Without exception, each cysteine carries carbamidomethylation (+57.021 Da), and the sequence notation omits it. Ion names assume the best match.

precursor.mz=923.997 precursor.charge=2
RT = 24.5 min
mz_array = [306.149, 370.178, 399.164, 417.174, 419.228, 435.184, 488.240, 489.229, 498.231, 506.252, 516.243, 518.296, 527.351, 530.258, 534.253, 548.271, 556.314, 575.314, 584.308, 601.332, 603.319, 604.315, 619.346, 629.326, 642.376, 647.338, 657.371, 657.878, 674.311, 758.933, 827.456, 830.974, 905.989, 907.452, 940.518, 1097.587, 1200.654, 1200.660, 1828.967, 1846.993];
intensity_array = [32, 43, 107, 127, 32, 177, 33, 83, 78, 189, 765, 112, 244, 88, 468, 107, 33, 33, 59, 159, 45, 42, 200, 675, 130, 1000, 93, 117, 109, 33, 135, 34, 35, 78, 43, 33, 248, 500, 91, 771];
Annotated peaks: 527.351 y5, 642.376 y6 +D, 827.456 y8 +NA, 1200.660 y11 +PYI, 657.371 y12 2+ +L, 830.974 y15 2+ +FTV, 435.184 b4, 534.253 b5 +V, 647.338 b6 +L, 907.452 b8 +PY, 417.174 b4-H2O, 516.243 b5-H2O, 629.326 b6-H2O, 306.149 a3, 1846.993 precursor, 674.311 int. PYINAD, 657.878 y12 2+ M+1
Possible identities:
  EGFTVLPYINADPVLAK, probability 99%
Modifications: none; Formula: C87H135N19O25; Calculated monoisotopic mass: 1845.9877 Da; Explained intensity: 74%; Cleavages seen: 8 of 16; Protein: Thiazole synthase (thiG, B2UQ18); Species: Akkermansia muciniphila; Order taken from the database: E1-G2, F3-T4, P7-Y8, N10-A11, P13-K17

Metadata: The biological source of the sample is Akkermansia muciniphila ATCC BAA-835. The study asks how glycans shape growth and protein expression of Akkermansia muciniphila, Bifidobacterium breve and Bifidobacterium longum in monoculture and pairwise co-culture. Cultures were grown anaerobically for 24 h in BHI base medium alone or with glucose + N-acetylglucosamine, mucin or arabinoxylan, with three biological replicates each, and analysed by label-free proteomics. Conditions of this sample: strain: ATCC BAA-835; treatment: monoculture; medium: BHI base medium; material: cell pellet; time: 24 h. Digestion protease: trypsin. Acquisition instrument: timsTOF Pro.